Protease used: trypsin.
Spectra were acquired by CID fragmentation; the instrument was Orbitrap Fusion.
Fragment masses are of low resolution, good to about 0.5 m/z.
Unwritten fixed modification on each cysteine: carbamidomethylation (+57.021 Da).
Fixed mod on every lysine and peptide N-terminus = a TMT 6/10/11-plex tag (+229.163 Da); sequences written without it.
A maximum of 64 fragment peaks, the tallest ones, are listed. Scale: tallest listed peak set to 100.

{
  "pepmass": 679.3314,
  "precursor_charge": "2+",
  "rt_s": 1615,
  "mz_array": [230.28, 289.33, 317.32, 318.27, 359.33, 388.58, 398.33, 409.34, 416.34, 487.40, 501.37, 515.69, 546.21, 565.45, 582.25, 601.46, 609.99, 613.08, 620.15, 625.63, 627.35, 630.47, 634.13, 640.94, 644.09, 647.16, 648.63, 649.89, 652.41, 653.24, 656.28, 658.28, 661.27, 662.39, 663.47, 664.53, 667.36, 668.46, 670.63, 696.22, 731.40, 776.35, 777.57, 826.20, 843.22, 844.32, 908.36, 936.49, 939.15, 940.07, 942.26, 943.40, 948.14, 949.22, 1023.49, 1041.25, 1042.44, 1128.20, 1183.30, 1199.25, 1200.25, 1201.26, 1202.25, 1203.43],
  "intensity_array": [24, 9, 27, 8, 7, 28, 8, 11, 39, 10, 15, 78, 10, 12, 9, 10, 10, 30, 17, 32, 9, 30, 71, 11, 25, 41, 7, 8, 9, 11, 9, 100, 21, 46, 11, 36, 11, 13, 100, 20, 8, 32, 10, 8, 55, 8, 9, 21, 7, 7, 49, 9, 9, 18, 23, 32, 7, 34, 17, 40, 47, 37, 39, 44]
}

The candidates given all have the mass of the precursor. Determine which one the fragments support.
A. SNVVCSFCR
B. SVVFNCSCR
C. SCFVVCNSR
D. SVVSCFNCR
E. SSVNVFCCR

The peptide is SVVFNCSCR (B). The matched b and y ions number 4 for A, 13 for B, 4 for C, 8 for D and 4 for E.

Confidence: 0.99
Fragment matches: a_1 (289.33); b_1 (317.32); b_2-H2O (398.33); b_2 (416.34); a_3 (487.40); y_4 (582.25); b_4 (662.39); b_4 13C (663.47); precursor-H2O 2+ (670.63); y_5 (696.22); b_5 (776.35); y_6-NH3 (826.20); y_6 (843.22); y_6 13C (844.32); b_6 (936.49); y_7 (942.26); y_7 13C (943.40); b_7 (1023.49); y_8 (1041.25); y_8 13C (1042.44); b_8 (1183.30)